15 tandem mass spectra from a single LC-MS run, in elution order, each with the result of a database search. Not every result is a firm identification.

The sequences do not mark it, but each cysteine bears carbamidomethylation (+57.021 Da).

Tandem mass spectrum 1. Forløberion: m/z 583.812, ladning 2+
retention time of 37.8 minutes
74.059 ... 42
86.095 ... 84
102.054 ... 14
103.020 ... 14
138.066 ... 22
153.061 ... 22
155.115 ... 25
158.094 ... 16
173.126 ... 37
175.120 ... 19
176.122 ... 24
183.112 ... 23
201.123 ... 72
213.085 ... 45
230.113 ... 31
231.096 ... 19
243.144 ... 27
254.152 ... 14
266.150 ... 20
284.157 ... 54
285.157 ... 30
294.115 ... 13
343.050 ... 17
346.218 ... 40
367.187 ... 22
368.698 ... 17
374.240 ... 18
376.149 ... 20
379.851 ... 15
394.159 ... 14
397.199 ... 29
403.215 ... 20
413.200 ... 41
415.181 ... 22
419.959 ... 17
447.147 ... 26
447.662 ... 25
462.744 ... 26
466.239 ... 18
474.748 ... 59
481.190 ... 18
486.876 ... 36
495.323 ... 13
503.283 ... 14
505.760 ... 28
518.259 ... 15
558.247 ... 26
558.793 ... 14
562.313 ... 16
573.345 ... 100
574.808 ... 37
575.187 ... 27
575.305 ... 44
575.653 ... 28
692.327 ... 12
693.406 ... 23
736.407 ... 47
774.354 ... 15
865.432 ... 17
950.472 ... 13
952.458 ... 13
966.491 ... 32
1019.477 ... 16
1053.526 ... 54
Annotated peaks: 175.120 y1+ +R, 346.218 y2+ +K[Carbamyl], 573.345 y5+ +GGL, 736.407 y6+ +Y, 966.491 y8+ +TE, 1053.526 y9+ +S, 201.123 b2+ +LS, 158.094 y1-NH3+, 474.748 y8-H2O++, 518.259 y9-H2O++, 183.112 b2-H2O+, 284.157 b3-H2O+, 413.200 b4-H2O+, 173.126 a2+, 574.808 parent-H2O++, 575.305 parent-NH3++, 213.085 internal TE-H2O, 231.096 internal TE, 376.149 internal TEY-H2O, 394.159 internal TEY, 481.190 internal STEY, 74.059 immonium T, 86.095 immonium L/I, 102.054 immonium E
Match: LSTEYGGLK[Carbamyl]R (prob. 0.90)
Matched intensity: 53%; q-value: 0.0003; Stretches of unproven order: T3-E4, G6-L8

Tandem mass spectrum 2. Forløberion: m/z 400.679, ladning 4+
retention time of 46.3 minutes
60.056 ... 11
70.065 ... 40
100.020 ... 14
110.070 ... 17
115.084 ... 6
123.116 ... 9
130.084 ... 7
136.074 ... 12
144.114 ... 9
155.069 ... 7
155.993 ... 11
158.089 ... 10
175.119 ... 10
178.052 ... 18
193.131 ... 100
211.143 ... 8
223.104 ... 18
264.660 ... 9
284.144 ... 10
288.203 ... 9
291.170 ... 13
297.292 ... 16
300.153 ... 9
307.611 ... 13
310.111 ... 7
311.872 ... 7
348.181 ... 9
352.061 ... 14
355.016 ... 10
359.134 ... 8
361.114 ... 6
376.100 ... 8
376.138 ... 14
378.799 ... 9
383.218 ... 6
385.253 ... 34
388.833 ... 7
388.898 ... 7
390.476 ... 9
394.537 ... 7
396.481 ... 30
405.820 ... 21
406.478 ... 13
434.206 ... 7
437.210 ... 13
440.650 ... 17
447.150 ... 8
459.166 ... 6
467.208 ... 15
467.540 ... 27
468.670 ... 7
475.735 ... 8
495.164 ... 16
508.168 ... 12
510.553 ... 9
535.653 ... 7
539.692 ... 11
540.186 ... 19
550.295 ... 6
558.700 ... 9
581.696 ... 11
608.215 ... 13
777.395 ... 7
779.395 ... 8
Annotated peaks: none made
Match: unknown

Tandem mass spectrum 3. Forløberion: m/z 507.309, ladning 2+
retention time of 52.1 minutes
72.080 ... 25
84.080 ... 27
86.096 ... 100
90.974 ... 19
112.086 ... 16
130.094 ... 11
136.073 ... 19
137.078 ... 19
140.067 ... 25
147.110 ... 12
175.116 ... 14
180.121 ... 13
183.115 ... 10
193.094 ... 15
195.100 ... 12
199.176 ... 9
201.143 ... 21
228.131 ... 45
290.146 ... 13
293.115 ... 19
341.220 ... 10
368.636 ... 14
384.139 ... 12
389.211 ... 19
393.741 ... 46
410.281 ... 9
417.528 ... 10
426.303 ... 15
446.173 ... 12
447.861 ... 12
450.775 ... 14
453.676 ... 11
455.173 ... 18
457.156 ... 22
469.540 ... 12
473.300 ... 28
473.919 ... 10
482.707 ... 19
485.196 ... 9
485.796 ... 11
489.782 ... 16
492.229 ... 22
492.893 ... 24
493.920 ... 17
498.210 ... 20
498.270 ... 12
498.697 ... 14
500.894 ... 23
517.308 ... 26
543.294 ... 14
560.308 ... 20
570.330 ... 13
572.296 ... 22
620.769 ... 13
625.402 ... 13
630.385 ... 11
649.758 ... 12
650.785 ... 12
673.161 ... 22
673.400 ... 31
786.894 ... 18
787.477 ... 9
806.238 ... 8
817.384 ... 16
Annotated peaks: 175.116 y1+ +R, 290.146 y2+ +D, 389.211 y3+ +V, 560.308 y4+ +K[Carbamyl], 673.400 y5+ +I, 393.741 y6++ +I, 450.775 y7++ +N, 228.131 b2+ +LN, 341.220 b3+ +I, 625.402 b5+ +IK[Carbamyl], 543.294 y4-NH3+, 72.080 immonium V, 86.096 immonium L/I, 112.086 immonium R-NH3
Match: LNIIK[Carbamyl]VDR (prob. 0.85)
Matched intensity: 33%; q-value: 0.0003; Stretches of unproven order: none

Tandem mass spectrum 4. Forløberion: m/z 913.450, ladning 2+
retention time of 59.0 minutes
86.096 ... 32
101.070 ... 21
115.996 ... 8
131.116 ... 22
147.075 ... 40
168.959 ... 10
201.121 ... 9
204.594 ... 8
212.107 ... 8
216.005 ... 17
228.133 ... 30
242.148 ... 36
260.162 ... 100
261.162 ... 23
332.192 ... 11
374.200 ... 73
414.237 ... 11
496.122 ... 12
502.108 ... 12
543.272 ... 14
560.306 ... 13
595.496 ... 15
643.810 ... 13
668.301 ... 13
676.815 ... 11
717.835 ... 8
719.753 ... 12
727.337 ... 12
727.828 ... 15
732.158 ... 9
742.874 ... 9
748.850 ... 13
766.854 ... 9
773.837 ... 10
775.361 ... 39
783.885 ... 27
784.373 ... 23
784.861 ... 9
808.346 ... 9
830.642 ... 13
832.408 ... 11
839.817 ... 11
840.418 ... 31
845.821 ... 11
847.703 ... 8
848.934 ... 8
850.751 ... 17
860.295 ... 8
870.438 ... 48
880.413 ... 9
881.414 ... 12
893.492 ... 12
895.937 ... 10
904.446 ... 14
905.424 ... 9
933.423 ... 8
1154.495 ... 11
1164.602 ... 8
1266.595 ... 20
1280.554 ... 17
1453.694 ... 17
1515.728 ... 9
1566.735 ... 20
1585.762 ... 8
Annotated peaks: 147.075 y1+ +Q, 260.162 y2+ +L, 374.200 y3+ +N, 560.306 y5+ +SV, 242.148 b2+ +IQ, 880.413 b8+, 1266.595 b12+, 1566.735 b15+ +SVN, 783.885 b15++, 840.418 b16++ +L, 543.272 y5-NH3+, 1164.602 y11-H2O+, 784.373 y15-NH3++, 668.301 b13-H2O++, 717.835 b14-H2O++, 775.361 b15-NH3++, 904.446 parent-H2O++, 201.121 internal IS, 228.133 internal NL, 414.237 internal ISVN, 86.096 immonium L/I, 101.070 immonium Q
Match: IQTDADVHGDTISVNLQ (prob. 0.65)

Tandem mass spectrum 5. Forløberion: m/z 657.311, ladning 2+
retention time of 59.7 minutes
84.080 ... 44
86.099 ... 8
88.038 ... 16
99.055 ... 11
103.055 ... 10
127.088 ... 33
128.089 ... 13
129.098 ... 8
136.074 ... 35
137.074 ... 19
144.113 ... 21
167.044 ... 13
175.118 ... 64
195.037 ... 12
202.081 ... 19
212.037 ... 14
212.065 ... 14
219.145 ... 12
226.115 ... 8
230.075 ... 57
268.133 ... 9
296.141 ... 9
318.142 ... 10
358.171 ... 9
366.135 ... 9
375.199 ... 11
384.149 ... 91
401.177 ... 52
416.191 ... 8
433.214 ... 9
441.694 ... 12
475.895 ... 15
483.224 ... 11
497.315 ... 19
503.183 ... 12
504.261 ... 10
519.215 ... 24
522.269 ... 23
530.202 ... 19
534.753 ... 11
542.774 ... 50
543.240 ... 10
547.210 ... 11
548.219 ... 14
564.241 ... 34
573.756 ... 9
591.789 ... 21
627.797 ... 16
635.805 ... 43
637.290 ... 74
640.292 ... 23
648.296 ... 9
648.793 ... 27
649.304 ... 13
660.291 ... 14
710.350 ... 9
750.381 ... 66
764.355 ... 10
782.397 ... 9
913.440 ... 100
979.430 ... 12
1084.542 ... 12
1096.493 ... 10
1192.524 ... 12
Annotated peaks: 175.118 y1+ +R, 375.199 y3+ +AE, 522.269 y4+ +F, 637.290 y5+ +D, 750.381 y6+ +L, 913.440 y7+ +Y, 1084.542 y8+ +K[Carbamyl], 542.774 y8++, 230.075 b2+ +DN, 401.177 b3+ +K[Carbamyl], 564.241 b4+ +Y, 358.171 y3-NH3+, 504.261 y4-H2O+, 212.065 b2-H2O+, 384.149 b3-NH3+, 547.210 b4-NH3+, 660.291 b5-NH3+, 88.038 a1+, 202.081 a2+, 648.296 parent-H2O++, 648.793 parent-NH3++, 86.099 immonium L/I, 136.074 immonium Y
Match: DNK[Carbamyl]YLDFAER (prob. 0.90)
Matched intensity: 57%; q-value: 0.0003; Stretches of unproven order: D1-N2, A8-E9

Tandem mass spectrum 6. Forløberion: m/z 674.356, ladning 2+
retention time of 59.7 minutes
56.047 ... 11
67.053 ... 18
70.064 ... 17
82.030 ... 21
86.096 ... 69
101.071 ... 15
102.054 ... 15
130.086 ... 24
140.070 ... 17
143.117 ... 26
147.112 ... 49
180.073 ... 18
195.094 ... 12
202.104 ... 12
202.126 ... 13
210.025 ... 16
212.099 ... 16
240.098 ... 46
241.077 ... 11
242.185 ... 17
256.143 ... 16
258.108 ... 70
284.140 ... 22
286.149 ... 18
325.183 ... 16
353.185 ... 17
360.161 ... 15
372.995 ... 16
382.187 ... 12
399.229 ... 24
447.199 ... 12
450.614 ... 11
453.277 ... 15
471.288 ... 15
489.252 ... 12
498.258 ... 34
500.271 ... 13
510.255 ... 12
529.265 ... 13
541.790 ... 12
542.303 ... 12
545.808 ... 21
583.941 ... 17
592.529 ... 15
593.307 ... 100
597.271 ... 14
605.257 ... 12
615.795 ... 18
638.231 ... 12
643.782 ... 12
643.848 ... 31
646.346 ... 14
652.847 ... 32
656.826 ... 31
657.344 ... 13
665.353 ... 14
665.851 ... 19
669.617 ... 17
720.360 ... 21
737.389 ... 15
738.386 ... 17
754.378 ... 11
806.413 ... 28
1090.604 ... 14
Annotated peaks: 147.112 y1+ +K, 593.307 y4+ +PWY, 806.413 y6+ +NV, 1090.604 y8+ +LK[Carbamyl], 545.808 y8++, 258.108 b2+ +EQ, 542.303 b4+ +LK[Carbamyl], 130.086 y1-NH3+, 240.098 b2-H2O+, 241.077 b2-NH3+, 353.185 b3-H2O+, 737.389 b6-H2O+, 738.386 b6-NH3+, 102.054 a1+, 665.353 parent-H2O++, 665.851 parent-NH3++, 256.143 internal PW-CO, 284.140 internal PW, 286.149 internal K[Carbamyl]N, 447.199 internal PWY, 70.064 immonium P, 86.096 immonium L/I, 101.071 immonium Q
Match: EQLK[Carbamyl]NVPWYK (prob. 0.40)

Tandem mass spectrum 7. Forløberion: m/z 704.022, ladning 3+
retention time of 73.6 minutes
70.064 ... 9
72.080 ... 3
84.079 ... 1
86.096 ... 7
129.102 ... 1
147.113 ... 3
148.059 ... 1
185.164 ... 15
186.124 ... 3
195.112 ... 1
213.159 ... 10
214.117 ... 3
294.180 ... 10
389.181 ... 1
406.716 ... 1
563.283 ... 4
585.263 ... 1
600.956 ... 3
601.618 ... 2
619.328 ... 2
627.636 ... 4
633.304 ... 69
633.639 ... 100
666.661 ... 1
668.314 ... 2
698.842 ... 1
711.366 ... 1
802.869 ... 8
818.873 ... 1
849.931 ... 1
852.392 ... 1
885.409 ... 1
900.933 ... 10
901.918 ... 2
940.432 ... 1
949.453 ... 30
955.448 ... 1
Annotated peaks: 147.113 y1+ +K, 294.180 y2+ +F, 585.263 y5+ +PGD[Cation:Na], 955.448 y9+, 852.392 y17++, 900.933 y18++ +P, 600.956 y18+++, 949.453 y19++ +P, 633.304 y19+++, 213.159 b2+ +LV, 129.102 y1-H2O+, 185.164 a2+, 70.064 immonium P, 72.080 immonium V, 84.079 immonium K-NH3, 86.096 immonium L/I, 633.639 y19+++ M+1
Match: LVPPGSTTVATMSSPVPGDFK + a sodium ion in place of a proton (+21.982 Da) (site open) (prob. 0.40)

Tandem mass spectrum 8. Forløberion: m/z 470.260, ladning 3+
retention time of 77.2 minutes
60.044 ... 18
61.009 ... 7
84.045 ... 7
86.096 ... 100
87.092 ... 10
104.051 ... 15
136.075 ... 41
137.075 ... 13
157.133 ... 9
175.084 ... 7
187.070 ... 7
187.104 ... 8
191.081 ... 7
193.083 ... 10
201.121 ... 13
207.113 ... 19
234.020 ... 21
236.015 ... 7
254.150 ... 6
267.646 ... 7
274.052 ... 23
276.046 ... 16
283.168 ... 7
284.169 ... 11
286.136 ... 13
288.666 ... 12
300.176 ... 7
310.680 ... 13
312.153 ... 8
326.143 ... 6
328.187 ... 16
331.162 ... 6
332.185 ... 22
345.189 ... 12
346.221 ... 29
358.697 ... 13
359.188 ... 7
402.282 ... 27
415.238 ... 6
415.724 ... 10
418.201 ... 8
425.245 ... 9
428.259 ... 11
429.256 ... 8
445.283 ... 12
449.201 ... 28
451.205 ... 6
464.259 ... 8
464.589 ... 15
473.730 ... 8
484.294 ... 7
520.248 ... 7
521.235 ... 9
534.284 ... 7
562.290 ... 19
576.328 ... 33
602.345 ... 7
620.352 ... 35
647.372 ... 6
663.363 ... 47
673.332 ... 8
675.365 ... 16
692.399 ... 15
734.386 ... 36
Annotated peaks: 346.221 y2+ +K[Carbamyl]R, 445.283 y3+ +V, 576.328 y4+ +M, 288.666 y4++, 663.363 y5+ +S, 332.185 y5++, 734.386 y6+ +A, 449.201 b4+, 562.290 b5+ +I, 675.365 b6+ +L, 428.259 y3-NH3+, 358.697 y6-H2O++, 359.188 y6-NH3++, 415.238 y7-H2O++, 415.724 y7-NH3++, 207.113 a2+, 647.372 a6+, 464.259 parent-H2O+++, 464.589 parent-NH3+++, 187.070 internal AD, 328.187 internal DVI, 60.044 immonium S, 86.096 immonium L/I, 104.051 immonium M, 136.075 immonium Y
Match: YADVILASMVK[Carbamyl]R (prob. 0.90)
Matched intensity: 57%; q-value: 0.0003; Stretches of unproven order: Y1-V4, K11-R12

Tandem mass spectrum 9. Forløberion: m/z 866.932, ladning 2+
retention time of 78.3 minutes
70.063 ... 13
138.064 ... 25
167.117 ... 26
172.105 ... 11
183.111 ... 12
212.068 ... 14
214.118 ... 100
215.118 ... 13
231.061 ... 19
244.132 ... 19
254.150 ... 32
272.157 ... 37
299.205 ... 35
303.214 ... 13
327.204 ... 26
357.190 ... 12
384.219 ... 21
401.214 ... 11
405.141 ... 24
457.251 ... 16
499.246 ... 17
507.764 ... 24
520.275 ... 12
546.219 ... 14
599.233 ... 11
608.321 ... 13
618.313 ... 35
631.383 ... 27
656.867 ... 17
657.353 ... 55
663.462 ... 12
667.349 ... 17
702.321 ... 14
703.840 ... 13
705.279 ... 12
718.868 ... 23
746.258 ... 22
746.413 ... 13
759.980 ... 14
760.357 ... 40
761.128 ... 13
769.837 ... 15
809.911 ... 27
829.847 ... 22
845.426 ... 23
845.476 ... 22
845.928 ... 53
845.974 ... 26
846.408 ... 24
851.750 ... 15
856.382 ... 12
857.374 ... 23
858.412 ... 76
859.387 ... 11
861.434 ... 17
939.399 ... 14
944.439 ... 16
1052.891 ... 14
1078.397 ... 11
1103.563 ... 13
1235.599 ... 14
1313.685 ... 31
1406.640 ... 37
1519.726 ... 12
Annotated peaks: 303.214 y2+ +KR, 631.383 y5+ +TLN, 746.413 y6+ +D, 861.434 y7+ +D, 1103.563 y9+ +EL, 1406.640 y12+ +GDM, 703.840 y12++, 1519.726 y13+ +L, 760.357 y13++, 809.911 y14++ +V, 214.118 b2+ +[Carbamyl]-AV, 327.204 b3+ +L, 384.219 b4+ +G, 499.246 b5+ +D, 299.205 a3+, 858.412 parent-NH3++
Match: [Carbamyl]-AVLGDMELDDTLNKR (prob. 0.85)
Matched intensity: 34%; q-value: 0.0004; Stretches of unproven order: E7-L8, T11-N13, K14-R15

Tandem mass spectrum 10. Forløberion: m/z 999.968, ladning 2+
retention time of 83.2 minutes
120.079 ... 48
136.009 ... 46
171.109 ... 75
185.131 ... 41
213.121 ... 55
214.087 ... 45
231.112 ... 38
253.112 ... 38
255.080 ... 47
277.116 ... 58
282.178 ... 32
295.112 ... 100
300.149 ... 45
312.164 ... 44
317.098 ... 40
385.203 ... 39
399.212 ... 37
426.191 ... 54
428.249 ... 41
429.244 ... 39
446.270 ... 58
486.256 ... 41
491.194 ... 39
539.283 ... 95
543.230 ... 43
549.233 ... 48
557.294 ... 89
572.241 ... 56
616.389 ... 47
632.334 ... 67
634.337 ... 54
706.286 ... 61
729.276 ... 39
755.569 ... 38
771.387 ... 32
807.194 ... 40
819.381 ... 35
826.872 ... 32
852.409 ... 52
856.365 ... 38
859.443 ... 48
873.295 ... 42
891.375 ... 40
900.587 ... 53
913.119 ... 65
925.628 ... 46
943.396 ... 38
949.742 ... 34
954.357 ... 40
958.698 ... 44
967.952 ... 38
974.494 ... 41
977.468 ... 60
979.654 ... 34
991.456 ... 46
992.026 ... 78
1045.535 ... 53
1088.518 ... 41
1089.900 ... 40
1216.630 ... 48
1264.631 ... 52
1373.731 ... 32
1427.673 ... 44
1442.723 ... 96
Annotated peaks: 446.270 y4+, 632.334 y6+ +GE, 1264.631 y12+, 1427.673 y13+ +Y, 852.409 y15++ +FE, 295.112 b2+ +FM[Oxidation], 954.357 b7+, 429.244 y4-NH3+, 557.294 y5-H2O+, 231.112 b2-CH4SO+, 120.079 immonium F
Match: FM[Oxidation]FEYGYANNLGELASR isolated at M+1 (prob. 0.40)

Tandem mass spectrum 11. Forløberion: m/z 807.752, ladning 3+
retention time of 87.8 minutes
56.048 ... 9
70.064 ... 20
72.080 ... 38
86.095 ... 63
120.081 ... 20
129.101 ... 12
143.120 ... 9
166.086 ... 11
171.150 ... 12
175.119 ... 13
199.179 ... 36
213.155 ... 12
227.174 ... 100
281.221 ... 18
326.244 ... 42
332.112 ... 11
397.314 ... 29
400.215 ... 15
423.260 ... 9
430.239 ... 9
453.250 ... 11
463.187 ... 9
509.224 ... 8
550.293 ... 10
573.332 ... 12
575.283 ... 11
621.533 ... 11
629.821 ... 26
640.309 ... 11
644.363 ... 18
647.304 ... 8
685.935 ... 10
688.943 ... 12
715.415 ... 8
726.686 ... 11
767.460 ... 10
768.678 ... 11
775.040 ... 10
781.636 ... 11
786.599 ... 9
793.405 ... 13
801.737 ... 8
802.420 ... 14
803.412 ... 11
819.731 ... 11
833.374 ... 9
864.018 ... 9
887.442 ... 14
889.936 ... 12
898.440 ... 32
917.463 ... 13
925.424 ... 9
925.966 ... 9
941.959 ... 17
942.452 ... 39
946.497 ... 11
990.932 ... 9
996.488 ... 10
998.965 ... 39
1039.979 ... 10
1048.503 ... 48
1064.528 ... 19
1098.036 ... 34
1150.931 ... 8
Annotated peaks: none made
Match: unknown

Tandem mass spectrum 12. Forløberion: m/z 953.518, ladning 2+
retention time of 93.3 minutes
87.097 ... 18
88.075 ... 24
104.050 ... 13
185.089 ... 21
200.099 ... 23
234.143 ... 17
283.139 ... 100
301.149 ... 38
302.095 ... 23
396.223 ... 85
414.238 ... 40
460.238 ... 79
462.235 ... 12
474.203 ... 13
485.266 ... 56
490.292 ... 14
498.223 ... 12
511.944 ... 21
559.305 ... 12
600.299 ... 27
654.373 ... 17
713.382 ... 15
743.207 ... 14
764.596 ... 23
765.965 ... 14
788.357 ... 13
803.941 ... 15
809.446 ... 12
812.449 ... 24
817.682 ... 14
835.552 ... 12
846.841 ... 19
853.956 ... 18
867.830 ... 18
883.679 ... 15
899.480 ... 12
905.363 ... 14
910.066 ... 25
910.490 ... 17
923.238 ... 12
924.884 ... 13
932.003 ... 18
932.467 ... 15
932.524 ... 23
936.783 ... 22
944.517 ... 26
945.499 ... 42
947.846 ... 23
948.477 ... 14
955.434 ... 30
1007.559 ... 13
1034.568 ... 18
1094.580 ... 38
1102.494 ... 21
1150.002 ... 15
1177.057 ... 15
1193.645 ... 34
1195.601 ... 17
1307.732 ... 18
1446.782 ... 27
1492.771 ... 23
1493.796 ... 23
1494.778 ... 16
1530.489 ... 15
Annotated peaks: 234.143 y2+ +SK, 460.238 y4+ +PE, 559.305 y5+ +V, 809.446 y7+ +LH, 910.490 y8+ +T, 1007.559 y9+ +P, 1094.580 y10+ +S, 1193.645 y11+ +V, 1492.771 y14+ +ADI, 853.956 y16++ +TI, 200.099 b2+ +[Carbamyl]-GV, 301.149 b3+ +T, 414.238 b4+ +I, 485.266 b5+ +A, 600.299 b6+ +D, 713.382 b7+ +I, 812.449 b8+ +V, 899.480 b9+ +S, 1446.782 b14+, 283.139 b3-H2O+, 396.223 b4-H2O+, 944.517 parent-H2O++, 185.089 internal SP
Match: [Carbamyl]-GVTIADIVSPTLHVPESK (prob. 0.90)
Matched intensity: 51%; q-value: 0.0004; Stretches of unproven order: G1-V2, L12-H13, P15-E16, S17-K18

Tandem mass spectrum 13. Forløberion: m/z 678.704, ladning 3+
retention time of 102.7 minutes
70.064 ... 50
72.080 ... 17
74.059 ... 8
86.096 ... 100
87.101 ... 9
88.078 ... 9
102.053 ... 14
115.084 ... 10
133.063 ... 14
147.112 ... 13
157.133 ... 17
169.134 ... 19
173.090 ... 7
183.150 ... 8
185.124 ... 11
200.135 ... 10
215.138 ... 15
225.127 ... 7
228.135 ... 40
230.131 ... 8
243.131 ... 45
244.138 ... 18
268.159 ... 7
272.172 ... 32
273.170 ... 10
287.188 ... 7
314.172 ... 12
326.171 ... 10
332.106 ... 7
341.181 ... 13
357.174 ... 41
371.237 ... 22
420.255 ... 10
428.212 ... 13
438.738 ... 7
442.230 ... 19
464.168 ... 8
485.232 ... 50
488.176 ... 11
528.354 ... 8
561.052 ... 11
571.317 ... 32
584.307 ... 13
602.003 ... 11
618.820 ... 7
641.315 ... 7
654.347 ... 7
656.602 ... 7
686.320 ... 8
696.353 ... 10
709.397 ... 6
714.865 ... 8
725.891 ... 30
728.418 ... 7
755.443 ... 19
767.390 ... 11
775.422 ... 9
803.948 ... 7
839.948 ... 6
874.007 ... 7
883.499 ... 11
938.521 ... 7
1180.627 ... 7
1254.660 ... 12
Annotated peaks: 272.172 y2+ +PR, 371.237 y3+ +V, 571.317 y5+ +EA, 755.443 y7+ +AI, 883.499 y8+ +Q, 1254.660 y11+ +EEI, 725.891 y13++ +PV, 775.422 y14++ +V, 803.948 y15++ +G, 228.135 b2+ +[Carbamyl]-AL, 357.174 b3+ +E, 428.212 b4+ +A, 485.232 b5+ +G, 584.307 b6+ +V, 215.138 internal LE-CO, 243.131 internal LE, 314.172 internal LEA, 326.171 internal PVE, 442.230 internal EIQA, 696.353 internal PVEEIQ, 70.064 immonium P, 72.080 immonium V, 86.096 immonium L/I, 102.053 immonium E, 87.101 immonium L/I M+1
Match: [Carbamyl]-ALEAGVPVEEIQAIEAVPR (prob. 0.90)
Matched intensity: 64%; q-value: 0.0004; Stretches of unproven order: A1-L2, P7-V8, E9-I11, A13-I14, E15-A16, P18-R19

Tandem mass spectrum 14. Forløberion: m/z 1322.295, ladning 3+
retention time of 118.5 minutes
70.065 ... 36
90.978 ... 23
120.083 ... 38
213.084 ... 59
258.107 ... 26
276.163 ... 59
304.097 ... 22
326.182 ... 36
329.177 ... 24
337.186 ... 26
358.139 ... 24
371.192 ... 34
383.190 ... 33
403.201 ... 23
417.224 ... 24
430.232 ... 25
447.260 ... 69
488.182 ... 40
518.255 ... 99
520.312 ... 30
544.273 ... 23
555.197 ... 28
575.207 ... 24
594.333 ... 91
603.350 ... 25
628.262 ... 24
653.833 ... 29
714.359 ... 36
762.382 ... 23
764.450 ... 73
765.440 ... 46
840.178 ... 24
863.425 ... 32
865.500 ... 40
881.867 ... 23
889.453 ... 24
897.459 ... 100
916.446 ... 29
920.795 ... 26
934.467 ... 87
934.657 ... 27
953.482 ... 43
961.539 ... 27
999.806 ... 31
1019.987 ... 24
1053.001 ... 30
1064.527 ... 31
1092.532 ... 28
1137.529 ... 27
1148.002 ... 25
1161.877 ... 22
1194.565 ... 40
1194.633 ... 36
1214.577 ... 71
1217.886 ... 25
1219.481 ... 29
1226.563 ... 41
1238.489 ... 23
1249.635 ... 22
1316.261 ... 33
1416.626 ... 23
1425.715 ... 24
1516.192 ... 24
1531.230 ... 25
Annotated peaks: 276.163 y2+ +TR, 447.260 y3+ +K[Carbamyl], 594.333 y4+ +F, 764.450 y6+ +AV, 865.500 y7+ +T, 897.459 y16++, 1214.577 y22++, 1516.192 y29++, 518.255 b4+, 762.382 b6+ +LM, 863.425 b7+ +T, 934.467 b8+ +A, 1092.532 b10+ +GT, 430.232 y3-NH3+, 653.833 y11-H2O++, 1019.987 y18-NH3++, 916.446 b8-H2O+, 1316.261 parent-H2O+++, 213.084 internal PD, 258.107 internal EQ, 304.097 internal MGD, 371.192 internal EQL, 383.190 internal PDLG, 70.065 immonium P, 120.083 immonium F
Match: LFEQLMTAGTGVSDSPSMGDFPDLGSMSLQTAVFK[Carbamyl]TR (prob. 0.40)

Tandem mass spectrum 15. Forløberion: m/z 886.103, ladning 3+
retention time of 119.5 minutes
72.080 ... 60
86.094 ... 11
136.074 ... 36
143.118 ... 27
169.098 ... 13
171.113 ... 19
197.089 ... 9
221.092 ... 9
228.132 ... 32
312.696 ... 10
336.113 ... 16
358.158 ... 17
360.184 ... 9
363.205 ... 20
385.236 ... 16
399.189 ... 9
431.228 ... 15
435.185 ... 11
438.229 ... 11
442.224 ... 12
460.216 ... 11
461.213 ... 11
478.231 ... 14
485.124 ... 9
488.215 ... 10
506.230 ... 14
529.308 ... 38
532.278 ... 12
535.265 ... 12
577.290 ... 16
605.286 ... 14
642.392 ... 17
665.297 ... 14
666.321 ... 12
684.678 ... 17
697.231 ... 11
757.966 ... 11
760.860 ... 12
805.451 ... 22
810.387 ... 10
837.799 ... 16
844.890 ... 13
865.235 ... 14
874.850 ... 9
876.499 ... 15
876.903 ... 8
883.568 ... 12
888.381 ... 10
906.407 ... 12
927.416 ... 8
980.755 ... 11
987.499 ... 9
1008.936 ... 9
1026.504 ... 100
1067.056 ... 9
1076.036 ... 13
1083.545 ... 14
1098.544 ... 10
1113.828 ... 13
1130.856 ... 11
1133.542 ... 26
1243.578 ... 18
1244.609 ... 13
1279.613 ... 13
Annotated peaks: 529.308 y5+, 642.392 y6+ +L, 805.451 y7+ +Y, 1083.545 y9+ +DY, 1026.504 y17++, 1076.036 y18++ +V, 1133.542 y19++ +D, 810.387 y20+++ +Y, 1243.578 y21++ +G, 171.113 b2+ +VA, 228.132 b3+ +G, 506.230 b5+ +YD, 605.286 b6+ +V, 312.696 y6-H2O++, 488.215 b5-H2O+, 143.118 a2+, 221.092 internal GY, 435.185 internal GYDV, 72.080 immonium V, 86.094 immonium L/I, 136.074 immonium Y
Match: VAGYDVPYPLYALEDYYLPSVAR with a sodium ion in place of a proton (+21.982 Da); the site is not settled (prob. 0.40)

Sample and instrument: Taxon: Haloferax mediterranei ATCC 33500. Sample details: strain: R-4 (ATCC 33500); material: membrane fraction (detergent micelles); genotype: wild type; treatment: anaerobic with 50 mM nitrate (denitrifying); time: 6 days anaerobic incubation; medium: 20% salt water with 0.5% yeast extract; extract: Triton X-100 solubilised membrane proteins; method: reversed-phase peptide LC, positive ESI QTOF, Auto MS/MS. Proteins were subjected to digestion with trypsin. Dissociation method: CID.